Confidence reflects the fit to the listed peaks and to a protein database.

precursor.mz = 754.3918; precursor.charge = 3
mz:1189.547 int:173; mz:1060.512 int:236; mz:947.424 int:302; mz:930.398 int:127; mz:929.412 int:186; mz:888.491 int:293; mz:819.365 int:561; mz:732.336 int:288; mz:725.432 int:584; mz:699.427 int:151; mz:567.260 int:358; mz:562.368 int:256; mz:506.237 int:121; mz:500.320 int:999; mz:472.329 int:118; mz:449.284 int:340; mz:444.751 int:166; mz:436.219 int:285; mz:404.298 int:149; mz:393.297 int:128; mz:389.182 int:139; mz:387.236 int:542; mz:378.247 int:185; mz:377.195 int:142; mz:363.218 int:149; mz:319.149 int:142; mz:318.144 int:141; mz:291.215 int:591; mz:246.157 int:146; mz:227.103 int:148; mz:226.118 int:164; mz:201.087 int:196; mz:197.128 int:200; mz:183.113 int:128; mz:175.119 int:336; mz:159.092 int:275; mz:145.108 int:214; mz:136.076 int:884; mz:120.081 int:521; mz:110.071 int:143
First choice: (+144.10)-ELIPQYLAELQSPEEMAR
Match confidence: 0.99
Runners-up: none found
PTMs: an iTRAQ 4-plex tag on the N-terminus; Monoisotopic mass: 2260.1531 Da; Precursor mass error: +0.2 ppm; Explained intensity: 63%; Bonds covered: 14 of 17; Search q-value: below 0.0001; From protein: Tubulin-specific chaperone D (Tbcd, Q8BYA0); Species: Mus musculus; Observed mass: 2260.154 Da; Stretches of unproven order: E1-L2, P4-Q5, L7-A8
Explained peaks:
mz:1189.547 int:173 "y10"; mz:1060.512 int:236 "y9"; mz:947.424 int:302 "y8"; mz:930.398 int:127 "y8-NH3"; mz:929.412 int:186 "y8-H2O"; mz:888.491 int:293 "b6"; mz:819.365 int:561 "y7"; mz:732.336 int:288 "y6"; mz:725.432 int:584 "b5"; mz:699.427 int:151 "?"; mz:567.260 int:358 "?"; mz:562.368 int:256 "?"; mz:506.237 int:121 "y4"; mz:500.320 int:999 "b3"; mz:472.329 int:118 "a3"; mz:449.284 int:340 "?"; mz:444.751 int:166 "?"; mz:436.219 int:285 "?"; mz:404.298 int:149 "?"; mz:393.297 int:128 "?"; mz:389.182 int:139 "int PQY"; mz:387.236 int:542 "b2"; mz:378.247 int:185 "?"; mz:377.195 int:142 "y3"; mz:363.218 int:149 "?"; mz:319.149 int:142 "?"; mz:318.144 int:141 "y5++"; mz:291.215 int:591 "?"; mz:246.157 int:146 "y2"; mz:227.103 int:148 "int PE"; mz:226.118 int:164 "int PQ"; mz:201.087 int:196 "int AE"; mz:197.128 int:200 "?"; mz:183.113 int:128 "?"; mz:175.119 int:336 "y1"; mz:159.092 int:275 "?"; mz:145.108 int:214 "whole tag"; mz:136.076 int:884 "imm(Y)"; mz:120.081 int:521 "?"; mz:110.071 int:143 "?"

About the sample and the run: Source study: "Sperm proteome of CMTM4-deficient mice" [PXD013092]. Sample origin: Mus musculus. Conditions of this sample: material: sperm; itraq mix: Cmtm4 knockout and wild type. enzyme=trypsin. The peptides were measured on Q Exactive.